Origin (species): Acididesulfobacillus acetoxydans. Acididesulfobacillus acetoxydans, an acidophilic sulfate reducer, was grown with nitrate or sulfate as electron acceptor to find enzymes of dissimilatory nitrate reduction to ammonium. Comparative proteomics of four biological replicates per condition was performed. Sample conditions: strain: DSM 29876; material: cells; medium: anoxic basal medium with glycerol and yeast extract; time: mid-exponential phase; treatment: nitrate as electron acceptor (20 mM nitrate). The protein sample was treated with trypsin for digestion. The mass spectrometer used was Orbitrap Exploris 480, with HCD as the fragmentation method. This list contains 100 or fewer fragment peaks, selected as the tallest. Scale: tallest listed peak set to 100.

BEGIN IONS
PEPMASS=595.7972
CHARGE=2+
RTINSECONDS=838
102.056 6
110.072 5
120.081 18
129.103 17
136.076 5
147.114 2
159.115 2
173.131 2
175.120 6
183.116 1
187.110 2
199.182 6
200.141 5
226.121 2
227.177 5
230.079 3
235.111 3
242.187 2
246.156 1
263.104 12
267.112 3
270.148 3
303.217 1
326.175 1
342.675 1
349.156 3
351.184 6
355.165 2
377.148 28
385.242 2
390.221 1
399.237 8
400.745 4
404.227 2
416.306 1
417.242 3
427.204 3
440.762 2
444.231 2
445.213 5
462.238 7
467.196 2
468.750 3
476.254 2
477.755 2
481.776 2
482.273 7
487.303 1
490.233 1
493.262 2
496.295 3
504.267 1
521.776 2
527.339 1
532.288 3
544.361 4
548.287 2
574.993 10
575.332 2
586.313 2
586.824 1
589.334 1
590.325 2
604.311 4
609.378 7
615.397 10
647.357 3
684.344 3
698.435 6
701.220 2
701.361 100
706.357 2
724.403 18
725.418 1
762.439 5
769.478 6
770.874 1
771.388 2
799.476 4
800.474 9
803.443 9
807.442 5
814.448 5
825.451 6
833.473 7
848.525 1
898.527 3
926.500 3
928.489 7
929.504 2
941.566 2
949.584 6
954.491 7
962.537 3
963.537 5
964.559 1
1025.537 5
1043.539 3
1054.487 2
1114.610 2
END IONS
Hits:
#1 FDNIPQETAR (prob. 0.99)
Formula: C51H79N15O18; Calculated monoisotopic mass: 1189.5728 Da; Bonds covered: 7 of 9; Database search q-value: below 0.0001; Taxon: Acididesulfobacillus acetoxydans; Neutral mass: 1189.580 Da; Residues the ladder does not order: F1-D2, E7-T8
Ion assignments: E immonium at 102.056 | F immonium at 120.081 | y1 at 175.120 | a2 at 235.111 | y2 at 246.156 | b2 at 263.104 | y6-NH3(2+) at 342.675 | a3 at 349.156 | y6(2+) at 351.184 | internal PQE at 355.165 | b3 at 377.148 | a4 at 462.238 | y4 at 476.254 | b4 at 490.233 | y5 at 604.311 | y6 at 701.361 | y7 at 814.448 | y8 at 928.489
Likely co-fragmented peptide: RIEPLDTEAM[+15.9949]AQIRK [z=3] - y1 at 147.114 | y2 at 303.217 | b3 at 399.237 | y4 at 544.361 | b5 at 609.378 | y5 at 615.397 | b6 at 724.403 | y6 at 762.439 | b7 at 825.451 | y7 at 833.473 | b8 at 954.491 | b9 at 1025.537